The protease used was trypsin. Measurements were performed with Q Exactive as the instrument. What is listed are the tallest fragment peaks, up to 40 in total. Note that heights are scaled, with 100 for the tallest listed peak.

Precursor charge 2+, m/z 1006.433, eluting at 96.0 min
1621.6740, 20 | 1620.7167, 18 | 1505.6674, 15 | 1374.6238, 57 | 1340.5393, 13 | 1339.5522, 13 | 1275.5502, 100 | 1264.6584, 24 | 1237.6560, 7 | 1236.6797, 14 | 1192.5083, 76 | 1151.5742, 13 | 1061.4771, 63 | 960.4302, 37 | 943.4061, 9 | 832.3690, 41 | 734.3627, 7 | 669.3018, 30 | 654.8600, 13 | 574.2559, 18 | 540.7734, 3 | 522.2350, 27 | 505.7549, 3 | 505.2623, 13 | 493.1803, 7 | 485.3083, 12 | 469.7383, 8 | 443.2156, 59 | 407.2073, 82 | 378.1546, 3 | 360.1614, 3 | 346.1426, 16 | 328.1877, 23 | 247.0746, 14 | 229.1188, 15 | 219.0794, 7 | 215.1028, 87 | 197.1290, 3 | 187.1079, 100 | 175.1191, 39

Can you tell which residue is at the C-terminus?
R, that is, arginine.

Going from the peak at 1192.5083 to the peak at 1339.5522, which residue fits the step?
Subtraction gives 147.0439, which matches the residue mass of methionine (M) with oxidation (147.0354).

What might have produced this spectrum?
1. DVLDMVM(ox)MTQYFDTMR (0.99)

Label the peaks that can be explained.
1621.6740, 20 ? | 1620.7167, 18 ? | 1505.6674, 15 y12-CH4SO | 1374.6238, 57 y11-CH4SO | 1340.5393, 13 ? | 1339.5522, 13 y10 | 1275.5502, 100 y10-CH4SO | 1264.6584, 24 ? | 1237.6560, 7 ? | 1236.6797, 14 ? | 1192.5083, 76 y9 | 1151.5742, 13 ? | 1061.4771, 63 y8 | 960.4302, 37 y7 | 943.4061, 9 y7-NH3 | 832.3690, 41 y6 | 734.3627, 7 ? | 669.3018, 30 y5 | 654.8600, 13 ? | 574.2559, 18 b5 | 540.7734, 3 ? | 522.2350, 27 y4 | 505.7549, 3 ? | 505.2623, 13 ? | 493.1803, 7 DMVM(ox) internal | 485.3083, 12 ? | 469.7383, 8 ? | 443.2156, 59 b4 | 407.2073, 82 y3 | 378.1546, 3 MVM(ox) internal | 360.1614, 3 LDM internal | 346.1426, 16 DMV internal | 328.1877, 23 b3 | 247.0746, 14 DM internal | 229.1188, 15 LD internal | 219.0794, 7 DM-CO internal | 215.1028, 87 b2 | 197.1290, 3 ? | 187.1079, 100 a2 | 175.1191, 39 y1

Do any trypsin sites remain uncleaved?
None were missed.

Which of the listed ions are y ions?
y1, y3, y4, y5, y6, y7, y8, y9 and y10.

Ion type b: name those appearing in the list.
b2, b3, b4 and b5.

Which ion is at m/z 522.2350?
mz=522.2350; ion=y4; description=the last 4 residues (DTMR), charge 1+